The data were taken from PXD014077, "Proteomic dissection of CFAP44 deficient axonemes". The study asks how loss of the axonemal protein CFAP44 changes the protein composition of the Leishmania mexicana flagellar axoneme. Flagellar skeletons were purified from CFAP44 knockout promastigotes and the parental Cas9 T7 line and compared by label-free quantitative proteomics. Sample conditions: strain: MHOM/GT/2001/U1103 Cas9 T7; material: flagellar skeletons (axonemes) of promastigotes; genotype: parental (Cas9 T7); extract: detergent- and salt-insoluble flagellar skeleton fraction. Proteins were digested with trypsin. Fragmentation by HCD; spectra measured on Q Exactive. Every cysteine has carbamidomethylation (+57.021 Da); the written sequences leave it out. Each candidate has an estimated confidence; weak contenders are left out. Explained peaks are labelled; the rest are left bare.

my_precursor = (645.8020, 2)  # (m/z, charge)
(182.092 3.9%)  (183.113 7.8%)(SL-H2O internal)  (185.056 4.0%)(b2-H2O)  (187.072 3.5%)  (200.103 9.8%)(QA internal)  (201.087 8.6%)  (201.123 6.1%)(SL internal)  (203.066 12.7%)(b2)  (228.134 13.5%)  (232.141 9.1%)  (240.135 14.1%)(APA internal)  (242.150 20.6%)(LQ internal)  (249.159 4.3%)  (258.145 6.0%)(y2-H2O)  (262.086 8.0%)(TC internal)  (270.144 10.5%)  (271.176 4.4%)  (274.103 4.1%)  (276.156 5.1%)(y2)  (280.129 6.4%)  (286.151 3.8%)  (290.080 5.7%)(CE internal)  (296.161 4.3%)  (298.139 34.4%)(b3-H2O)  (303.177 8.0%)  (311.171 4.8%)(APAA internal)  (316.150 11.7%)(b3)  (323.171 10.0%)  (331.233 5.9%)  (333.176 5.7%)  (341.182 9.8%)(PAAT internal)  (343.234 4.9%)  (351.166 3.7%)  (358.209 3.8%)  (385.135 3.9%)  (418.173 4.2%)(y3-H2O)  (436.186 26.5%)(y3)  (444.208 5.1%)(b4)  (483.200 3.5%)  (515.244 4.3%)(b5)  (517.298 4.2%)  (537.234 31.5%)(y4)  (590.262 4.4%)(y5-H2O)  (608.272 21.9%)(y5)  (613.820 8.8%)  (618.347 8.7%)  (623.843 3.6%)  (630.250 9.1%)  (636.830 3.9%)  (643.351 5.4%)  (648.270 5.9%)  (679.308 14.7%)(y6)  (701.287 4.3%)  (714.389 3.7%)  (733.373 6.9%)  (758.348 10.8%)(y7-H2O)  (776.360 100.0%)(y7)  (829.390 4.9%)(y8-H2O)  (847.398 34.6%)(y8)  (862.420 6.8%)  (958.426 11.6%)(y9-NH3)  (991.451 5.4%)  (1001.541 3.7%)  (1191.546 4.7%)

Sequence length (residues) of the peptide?
Residue count: 12.

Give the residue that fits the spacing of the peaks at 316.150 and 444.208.
The residue mass of glutamine (Q) is 128.059, which matches the gap of 128.058.

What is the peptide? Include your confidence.
DSLQAPAATCEK
P(correct): 99%
Other contenders: none in contention

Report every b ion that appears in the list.
b2, b3, b4 and b5.

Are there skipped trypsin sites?
The peptide contains none.